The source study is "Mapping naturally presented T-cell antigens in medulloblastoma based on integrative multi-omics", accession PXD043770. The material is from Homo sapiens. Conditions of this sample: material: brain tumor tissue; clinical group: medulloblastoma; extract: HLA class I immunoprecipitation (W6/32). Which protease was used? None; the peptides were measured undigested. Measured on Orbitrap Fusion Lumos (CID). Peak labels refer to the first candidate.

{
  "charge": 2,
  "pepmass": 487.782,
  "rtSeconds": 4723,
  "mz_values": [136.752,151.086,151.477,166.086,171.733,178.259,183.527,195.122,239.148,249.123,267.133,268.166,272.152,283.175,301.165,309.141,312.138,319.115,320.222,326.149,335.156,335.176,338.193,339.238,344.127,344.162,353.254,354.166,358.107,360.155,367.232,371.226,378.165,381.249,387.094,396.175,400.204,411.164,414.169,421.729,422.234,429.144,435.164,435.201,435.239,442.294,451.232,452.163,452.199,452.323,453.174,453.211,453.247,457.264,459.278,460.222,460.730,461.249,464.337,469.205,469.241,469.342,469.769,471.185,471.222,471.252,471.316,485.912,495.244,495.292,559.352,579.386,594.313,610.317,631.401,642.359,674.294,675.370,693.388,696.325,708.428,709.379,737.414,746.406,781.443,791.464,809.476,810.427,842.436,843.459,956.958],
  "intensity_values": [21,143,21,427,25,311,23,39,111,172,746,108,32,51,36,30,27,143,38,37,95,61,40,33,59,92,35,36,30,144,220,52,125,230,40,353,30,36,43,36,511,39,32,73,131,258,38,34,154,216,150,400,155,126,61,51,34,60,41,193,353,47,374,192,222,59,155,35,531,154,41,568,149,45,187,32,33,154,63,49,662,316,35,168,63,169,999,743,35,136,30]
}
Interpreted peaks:
- 166.086: y1
- 249.123: y2-H2O
- 267.133: y2
- 268.166: int PAV
- 353.254: a4
- 367.232: int PAVV
- 378.165: y3-H2O
- 381.249: b4
- 396.175: y3
- 495.244: y4
- 579.386: b6
- 594.313: y5
- 675.370: y6-H2O
- 708.428: b7
- 746.406: y7-H2O
- 791.464: b8-H2O
- 809.476: b8
- 843.459: y8-H2O
Leading candidate: LPAVVVETF
Conf.: almost certain
Chemical formula: C47H75N9O13 | Monoisotopic mass: 973.5484 Da | Matched intensity: 43% | From protein: Myc box-dependent-interacting protein 1 (BIN1, O00499) | Location: 490-498 | Order not shown by the fragments: L1-V4